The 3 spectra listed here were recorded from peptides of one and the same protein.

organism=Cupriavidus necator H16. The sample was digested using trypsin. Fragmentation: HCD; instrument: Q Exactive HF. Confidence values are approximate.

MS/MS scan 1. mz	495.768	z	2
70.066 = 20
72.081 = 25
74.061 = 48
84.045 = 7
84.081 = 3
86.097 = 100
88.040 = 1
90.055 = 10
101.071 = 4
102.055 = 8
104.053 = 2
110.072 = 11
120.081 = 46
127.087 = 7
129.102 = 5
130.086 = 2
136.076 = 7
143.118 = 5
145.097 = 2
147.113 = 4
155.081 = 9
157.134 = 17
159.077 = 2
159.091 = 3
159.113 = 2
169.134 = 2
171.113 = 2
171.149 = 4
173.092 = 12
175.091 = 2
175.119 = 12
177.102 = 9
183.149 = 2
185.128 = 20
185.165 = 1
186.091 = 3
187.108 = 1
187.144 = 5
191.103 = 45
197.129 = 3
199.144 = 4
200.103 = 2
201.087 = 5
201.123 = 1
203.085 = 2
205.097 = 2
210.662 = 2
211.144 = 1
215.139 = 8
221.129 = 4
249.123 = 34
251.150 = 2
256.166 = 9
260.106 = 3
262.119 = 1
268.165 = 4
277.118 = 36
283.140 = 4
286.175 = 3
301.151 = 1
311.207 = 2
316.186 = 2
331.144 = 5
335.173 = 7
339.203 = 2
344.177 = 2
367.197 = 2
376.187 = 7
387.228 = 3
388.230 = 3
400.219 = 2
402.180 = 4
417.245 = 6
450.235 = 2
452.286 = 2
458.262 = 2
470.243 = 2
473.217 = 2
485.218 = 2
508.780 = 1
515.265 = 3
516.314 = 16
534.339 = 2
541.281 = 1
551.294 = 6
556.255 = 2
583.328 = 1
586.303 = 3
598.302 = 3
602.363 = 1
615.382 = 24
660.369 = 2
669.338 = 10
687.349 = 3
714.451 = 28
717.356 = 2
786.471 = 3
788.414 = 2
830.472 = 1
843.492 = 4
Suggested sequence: LAAMQATLTA
Probability correct: 99%
Also possible: -
Matched peaks: Imm-T at 74.061 | Imm-Q-NH3 at 84.045 | Imm-L/I at 86.097 | y1 at 90.055 | Imm-Q at 101.071 | Imm-M at 104.053 | a2 at 157.134 | y2-H2O at 173.092 | b2 at 185.128 | y2 at 191.103 | b3 at 256.166 | internal-QAT-H2O at 283.140 | y3-H2O at 286.175 | internal-QAT at 301.151 | internal-TLT at 316.186 | internal-AMQ at 331.144 | y4-H2O at 387.228 | internal-AAMQ at 402.180 | y5-H2O at 458.262 | b5 at 515.265 | b6 at 586.303 | b7-H2O at 669.338 | b7 at 687.349 | y7-H2O at 717.356

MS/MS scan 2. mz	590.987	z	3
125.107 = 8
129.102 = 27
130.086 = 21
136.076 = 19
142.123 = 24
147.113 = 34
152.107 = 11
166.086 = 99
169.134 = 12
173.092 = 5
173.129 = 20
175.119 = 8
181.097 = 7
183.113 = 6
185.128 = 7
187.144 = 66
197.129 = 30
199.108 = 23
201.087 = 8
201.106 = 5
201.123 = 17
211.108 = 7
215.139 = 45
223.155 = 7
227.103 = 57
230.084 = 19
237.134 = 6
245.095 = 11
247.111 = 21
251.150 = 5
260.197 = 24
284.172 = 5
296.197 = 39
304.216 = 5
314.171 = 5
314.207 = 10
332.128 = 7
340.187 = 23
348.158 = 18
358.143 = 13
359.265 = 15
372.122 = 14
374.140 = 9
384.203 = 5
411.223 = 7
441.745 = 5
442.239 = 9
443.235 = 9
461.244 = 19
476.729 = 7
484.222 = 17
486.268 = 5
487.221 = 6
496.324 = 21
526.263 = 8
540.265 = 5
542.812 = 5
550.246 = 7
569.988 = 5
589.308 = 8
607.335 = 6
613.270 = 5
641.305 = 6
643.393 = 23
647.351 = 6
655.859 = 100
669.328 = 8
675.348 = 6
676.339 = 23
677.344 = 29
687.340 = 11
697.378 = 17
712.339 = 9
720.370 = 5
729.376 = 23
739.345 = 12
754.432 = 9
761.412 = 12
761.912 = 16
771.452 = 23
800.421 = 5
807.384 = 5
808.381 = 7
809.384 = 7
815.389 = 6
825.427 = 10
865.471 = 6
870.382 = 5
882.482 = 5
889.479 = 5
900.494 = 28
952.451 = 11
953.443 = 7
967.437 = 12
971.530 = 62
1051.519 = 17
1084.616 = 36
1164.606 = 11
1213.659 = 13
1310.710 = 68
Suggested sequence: LTVM(+15.99)PEIAEQFHVLK
Probability correct: 99%
Also possible: -
Matched peaks: y1-H2O at 129.102 | y1-NH3 at 130.086 | y1 at 147.113 | internal-AE-CO at 173.092 | internal-TV-CO at 173.129 | internal-TV-H2O at 183.113 | internal-IA at 185.128 | a2 at 187.144 | b2-H2O at 197.129 | internal-PE-CO at 199.108 | internal-AE at 201.087 | internal-TV at 201.123 | b2 at 215.139 | internal-PE at 227.103 | internal-HV at 237.134 | internal-M(+15.99)P at 245.095 | internal-VM(+15.99) at 247.111 | y2 at 260.197 | b3-H2O at 296.197 | internal-EIA at 314.171 | b3 at 314.207 | internal-PEI at 340.187 | internal-TVM(+15.99) at 348.158 | y3 at 359.265 | internal-M(+15.99)PE at 374.140 | internal-FHV at 384.203 | internal-PEIA at 411.223 | y7-H2O++ at 441.745 | y7-NH3++ at 442.239 | b4-H2O at 443.235 | b4 at 461.244 | y8++ at 486.268 | internal-M(+15.99)PEI at 487.221 | y4 at 496.324 | internal-PEIAE at 540.265 | y9++ at 542.812 | y10++ at 607.335 | y5 at 643.393 | y11-NH3++ at 647.351 | y11++ at 655.859 | b6-H2O at 669.328 | b6 at 687.340 | y12-CH4SO++ at 697.378 | y12-H2O++ at 720.370 | y12++ at 729.376 | y6-NH3 at 754.432 | y6 at 771.452 | b7 at 800.421 | y7-H2O at 882.482 | y7 at 900.494 | y8 at 971.530 | y9 at 1084.616 | y10 at 1213.659 | y11 at 1310.710

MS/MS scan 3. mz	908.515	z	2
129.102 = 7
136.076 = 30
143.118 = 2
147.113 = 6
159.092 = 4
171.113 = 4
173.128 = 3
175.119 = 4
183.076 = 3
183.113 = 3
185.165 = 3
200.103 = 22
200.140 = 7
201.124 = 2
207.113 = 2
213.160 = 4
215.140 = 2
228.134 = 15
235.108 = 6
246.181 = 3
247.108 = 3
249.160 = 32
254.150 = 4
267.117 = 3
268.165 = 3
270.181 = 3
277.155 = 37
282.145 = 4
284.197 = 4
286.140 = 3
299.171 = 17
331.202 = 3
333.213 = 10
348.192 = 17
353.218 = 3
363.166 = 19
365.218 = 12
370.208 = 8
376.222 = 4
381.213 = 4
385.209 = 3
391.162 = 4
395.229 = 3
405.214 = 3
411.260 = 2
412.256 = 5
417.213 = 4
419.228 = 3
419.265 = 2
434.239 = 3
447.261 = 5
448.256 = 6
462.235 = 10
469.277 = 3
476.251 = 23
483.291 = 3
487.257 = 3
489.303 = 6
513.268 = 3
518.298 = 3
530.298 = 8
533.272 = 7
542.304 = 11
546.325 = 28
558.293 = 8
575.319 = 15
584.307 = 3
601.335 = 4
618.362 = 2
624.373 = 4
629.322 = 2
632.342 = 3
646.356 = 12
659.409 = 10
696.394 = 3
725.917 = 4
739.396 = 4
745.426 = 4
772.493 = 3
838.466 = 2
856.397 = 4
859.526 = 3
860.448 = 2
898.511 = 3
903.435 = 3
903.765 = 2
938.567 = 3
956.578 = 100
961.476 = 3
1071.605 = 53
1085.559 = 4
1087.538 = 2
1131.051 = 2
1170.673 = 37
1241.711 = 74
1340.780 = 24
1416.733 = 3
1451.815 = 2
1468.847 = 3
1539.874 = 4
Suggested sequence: LYAQVAVDPSLIGGVSVK
Probability correct: 99%
Also possible: -
Matched peaks: y1-H2O at 129.102 | Imm-Y at 136.076 | internal-VA-CO at 143.118 | y1 at 147.113 | internal-VA at 171.113 | internal-SL-CO at 173.128 | internal-SL-H2O at 183.113 | internal-AQ at 200.103 | internal-QV-CO at 200.140 | internal-SL at 201.124 | internal-YA-CO at 207.113 | internal-QV at 228.134 | internal-YA at 235.108 | y2 at 246.181 | a2 at 249.160 | internal-VAV at 270.181 | b2 at 277.155 | internal-LIG at 284.197 | internal-AVD at 286.140 | internal-AQV at 299.171 | y3 at 333.213 | b3 at 348.192 | internal-YAQ at 363.166 | internal-AQVA at 370.208 | internal-VAVD at 385.209 | internal-PSLI at 411.260 | a4 at 448.256 | internal-YAQV at 462.235 | b4 at 476.251 | y5 at 489.303 | y6 at 546.325 | b5-NH3 at 558.293 | b5 at 575.319 | a6 at 618.362 | b6 at 646.356 | y7 at 659.409 | y15-H2O++ at 725.917 | b7 at 745.426 | y8 at 772.493 | y9 at 859.526 | b8 at 860.448 | y10-H2O at 938.567 | y10 at 956.578 | y11 at 1071.605 | y12 at 1170.673 | y13 at 1241.711 | y14 at 1340.780 | y15-NH3 at 1451.815 | y15 at 1468.847 | y16 at 1539.874

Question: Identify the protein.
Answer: ATP synthase subunit delta (atpH, Q0K5M4).

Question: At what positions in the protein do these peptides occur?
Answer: LTVMPEIAEQFHVLK (89-103), LYAQVAVDPSLIGGVSVK (140-157), LAAMQATLTA (171-180).

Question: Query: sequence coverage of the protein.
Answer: 43 out of 180 residues (24%).